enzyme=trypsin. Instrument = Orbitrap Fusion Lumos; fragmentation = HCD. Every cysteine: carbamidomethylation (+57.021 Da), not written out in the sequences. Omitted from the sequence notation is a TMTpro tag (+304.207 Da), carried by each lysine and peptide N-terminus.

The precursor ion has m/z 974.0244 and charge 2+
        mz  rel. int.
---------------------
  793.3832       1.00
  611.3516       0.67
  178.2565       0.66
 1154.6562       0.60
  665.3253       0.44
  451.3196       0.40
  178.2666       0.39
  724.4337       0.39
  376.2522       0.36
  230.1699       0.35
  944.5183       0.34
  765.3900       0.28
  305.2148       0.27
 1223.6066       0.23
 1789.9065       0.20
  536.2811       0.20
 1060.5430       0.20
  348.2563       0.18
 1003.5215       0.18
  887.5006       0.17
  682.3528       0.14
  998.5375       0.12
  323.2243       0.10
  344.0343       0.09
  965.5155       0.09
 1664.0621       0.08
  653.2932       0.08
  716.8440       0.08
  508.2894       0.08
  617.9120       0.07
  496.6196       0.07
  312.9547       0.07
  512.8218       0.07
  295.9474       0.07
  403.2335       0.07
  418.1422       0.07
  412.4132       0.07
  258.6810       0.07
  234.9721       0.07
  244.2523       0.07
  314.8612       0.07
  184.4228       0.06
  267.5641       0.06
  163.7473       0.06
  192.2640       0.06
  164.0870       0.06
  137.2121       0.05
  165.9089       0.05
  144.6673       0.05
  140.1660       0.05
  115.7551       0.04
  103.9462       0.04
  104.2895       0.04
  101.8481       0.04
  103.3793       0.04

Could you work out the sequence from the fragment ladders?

The precursor's neutral mass is 1946.034 Da, given m/z 974.0244 and charge 2+.

y-ion ladder, read starting at the C-terminus, from H2O plus a proton (19.018):
y1 451.3196: +432.3018 = K(+304.21)
y2 611.3516: +160.0320 = C(+57.02)
y3 724.4337: +113.0821 = L/I
y4 887.5006: +163.0669 = Y
y5 944.5183: +57.0177 = G
y7 1154.6562: +210.1379 = perhaps L/I + P (order unknown)
Whole peptide (MH+) minus the last y ion: 792.39 = an open gap

b ladder, starting at 1.007 for a proton, read from the N-terminus:
b1 376.2522: +375.2449 = A with the terminal +304.21
b2 536.2811: +160.0289 = C(+57.02)
b3 665.3253: +129.0442 = E
b4 793.3832: +128.0579 = Q
b6 1003.5215: +210.1383 = perhaps L/I + P (order unknown)
b7 1060.5430: +57.0215 = G
b8 1223.6066: +163.0636 = Y
From the end of the b ladder to the whole peptide (MH+, less water): 705.42 = an open gap

These singly charged ions give only part of the sequence: ACEQ{210.1383}GYLCK. L stands for leucine or isoleucine, which have the same mass.

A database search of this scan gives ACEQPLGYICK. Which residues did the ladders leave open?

210.1383: PL, 210.137 by calculation
Calculated mass 1946.025 Da; observed 1946.034 Da.

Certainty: 0.99
Ion assignments: 451.3196 [y1], 611.3516 [y2], 724.4337 [y3], 887.5006 [y4], 944.5183 [y5], 1154.6562 [y7], 376.2522 [b1], 536.2811 [b2], 665.3253 [b3], 793.3832 [b4], 1003.5215 [b6], 1060.5430 [b7], 1223.6066 [b8], 348.2563 [a1], 508.2894 [a2], 765.3900 [a4], 965.5155 [precursor-NH3++], 418.1422 [int(CEQ)], 305.2148 [intact tag]